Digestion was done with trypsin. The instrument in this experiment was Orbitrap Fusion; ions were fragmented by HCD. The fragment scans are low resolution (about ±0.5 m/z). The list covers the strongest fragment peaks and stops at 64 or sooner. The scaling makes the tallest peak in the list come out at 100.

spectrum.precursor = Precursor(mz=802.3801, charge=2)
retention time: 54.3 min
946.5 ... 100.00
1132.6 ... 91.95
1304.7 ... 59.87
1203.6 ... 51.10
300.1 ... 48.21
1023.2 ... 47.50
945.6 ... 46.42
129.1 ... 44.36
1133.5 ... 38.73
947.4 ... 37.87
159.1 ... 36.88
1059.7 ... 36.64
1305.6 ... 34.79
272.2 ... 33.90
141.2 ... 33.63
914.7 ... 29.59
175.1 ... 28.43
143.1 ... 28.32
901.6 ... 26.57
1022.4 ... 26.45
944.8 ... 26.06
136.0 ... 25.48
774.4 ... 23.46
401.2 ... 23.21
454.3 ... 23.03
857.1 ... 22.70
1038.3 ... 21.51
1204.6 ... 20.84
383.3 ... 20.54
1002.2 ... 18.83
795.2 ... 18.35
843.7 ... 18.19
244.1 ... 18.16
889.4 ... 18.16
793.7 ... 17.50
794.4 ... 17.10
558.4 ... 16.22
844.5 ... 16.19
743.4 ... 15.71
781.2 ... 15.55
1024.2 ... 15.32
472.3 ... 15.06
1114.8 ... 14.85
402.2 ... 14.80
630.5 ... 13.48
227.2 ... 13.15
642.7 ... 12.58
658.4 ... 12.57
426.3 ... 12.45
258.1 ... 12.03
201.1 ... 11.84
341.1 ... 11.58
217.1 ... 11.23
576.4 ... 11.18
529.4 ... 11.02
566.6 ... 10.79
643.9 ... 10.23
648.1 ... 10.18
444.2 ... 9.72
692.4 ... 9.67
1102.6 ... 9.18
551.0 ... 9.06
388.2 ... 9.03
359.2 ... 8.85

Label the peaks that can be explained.
immonium W 159.1; y1+ 175.1; a2+ 272.2; b2+ 300.1; b3-H2O+ 383.3; y3+ 388.2; b3+ 401.2; a4+ 444.2; b4-H2O+ 454.3; b4+ 472.3; a5+ 630.5; b5+ 658.4; y6+ 774.4; precursor-H2O++ 793.7; y7+ 889.4; y8+ 946.5; y8+ M+1 947.4; y9+ 1132.6; y9+ M+1 1133.5; y10+ 1203.6; y10+ M+1 1204.6; y11+ 1304.7; y11+ M+1 1305.6

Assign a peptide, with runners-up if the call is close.
LWTAWGDEQENVR [99%]

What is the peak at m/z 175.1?
The identity of the m/z 175.1 peak is y1+: the last residue (R), charge 1+.

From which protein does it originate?
Ras association domain-containing protein 10 (Rassf10, Q8BL43), residues 113 to 125.